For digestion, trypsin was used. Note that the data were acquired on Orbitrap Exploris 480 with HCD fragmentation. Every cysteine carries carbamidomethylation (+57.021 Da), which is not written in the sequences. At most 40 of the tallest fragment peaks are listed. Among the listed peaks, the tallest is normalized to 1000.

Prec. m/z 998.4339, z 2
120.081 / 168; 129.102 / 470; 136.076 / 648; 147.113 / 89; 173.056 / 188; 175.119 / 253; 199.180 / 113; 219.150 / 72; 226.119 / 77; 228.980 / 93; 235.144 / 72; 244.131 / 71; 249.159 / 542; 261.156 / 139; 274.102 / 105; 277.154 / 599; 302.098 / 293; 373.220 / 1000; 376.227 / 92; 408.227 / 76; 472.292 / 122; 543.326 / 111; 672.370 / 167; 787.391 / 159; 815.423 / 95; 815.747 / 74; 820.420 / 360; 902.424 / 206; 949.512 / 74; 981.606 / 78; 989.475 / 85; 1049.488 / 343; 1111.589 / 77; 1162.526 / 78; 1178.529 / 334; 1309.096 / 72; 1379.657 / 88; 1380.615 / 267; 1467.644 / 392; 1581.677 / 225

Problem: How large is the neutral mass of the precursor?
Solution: Computed: 1994.853 Da. Method: (m/z − 1.00728) × 2.

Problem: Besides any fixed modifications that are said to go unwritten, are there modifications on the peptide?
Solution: Affirmative: oxidation on W7.

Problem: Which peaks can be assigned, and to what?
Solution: y(1) 175.119; y(3) 373.220; y(4) 472.292; y(5) 543.326; y(6) 672.370; y(7) 787.391; y(8) 902.424; y(9) 1049.488; y(10) 1178.529; y(11) 1380.615; y(12) 1467.644; y(13) 1581.677; b(2) 173.056; b(3) 302.098; a(3) 274.102; F immonium 120.081

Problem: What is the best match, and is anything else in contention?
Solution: GDELNSW[Oxidation]EFDDEAVPTR
Confidence in the match: fairly high, 90%

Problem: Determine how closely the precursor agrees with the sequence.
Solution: Against the calculated m/z of 998.4320, the error is +1.9 ppm.

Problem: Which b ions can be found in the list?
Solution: b2 and b3.

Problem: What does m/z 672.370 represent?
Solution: The ion at m/z 672.370 is y(6), corresponding to the last 6 residues (EAVPTR), charge 1+.

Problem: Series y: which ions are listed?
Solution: y1, y3, y4, y5, y6, y7, y8, y9, y10, y11, y12 and y13.